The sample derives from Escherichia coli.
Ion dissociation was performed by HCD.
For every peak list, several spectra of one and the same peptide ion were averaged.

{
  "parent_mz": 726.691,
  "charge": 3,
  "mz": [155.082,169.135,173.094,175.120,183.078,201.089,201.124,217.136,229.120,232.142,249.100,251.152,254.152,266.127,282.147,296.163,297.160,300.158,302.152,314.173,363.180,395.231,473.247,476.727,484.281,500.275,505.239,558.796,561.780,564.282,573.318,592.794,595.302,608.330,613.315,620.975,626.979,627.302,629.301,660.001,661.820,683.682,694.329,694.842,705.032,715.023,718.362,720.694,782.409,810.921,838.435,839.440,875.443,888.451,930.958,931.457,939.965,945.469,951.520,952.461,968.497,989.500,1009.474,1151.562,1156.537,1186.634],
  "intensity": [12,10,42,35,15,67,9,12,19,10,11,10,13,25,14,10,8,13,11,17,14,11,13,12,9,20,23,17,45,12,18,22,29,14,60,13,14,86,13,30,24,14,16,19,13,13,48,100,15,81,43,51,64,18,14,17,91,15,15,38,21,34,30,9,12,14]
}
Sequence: EAVEEGKIAETRFENYHR
Confidence in the match: 0.98
Other candidates: none in contention
Elemental formula: C94H144N28O32
Theoretical neutral mass: 2177.0501 Da
Explained intensity: 53%
Bonds covered: 10 of 17
Protein: Small ribosomal subunit biogenesis GTPase RsgA (rsgA, P39286)
Protein positions: 314-331
Species: Escherichia coli
Peak assignments:
720.694,p-H2O^3
939.965,y15^2
810.921,y13^2
201.089,b2
875.443,y14^2
718.362,y11^2
561.780,y8^2
838.435,b8-H2O
173.094,a2
175.120,y1
989.500,y16^2
660.001,y16^3
661.820,y10^2
229.120,int. VE
931.457,y15-NH3^2
314.173,int. IAE
782.409,y12^2
183.078,b2-H2O
282.147,b3-H2O
683.682,y17^3
363.180,b7-H2O^2
930.958,y15-H2O^2
626.979,y15^3
300.158,b3
296.163,int. IAE-H2O
201.124,int. VE-CO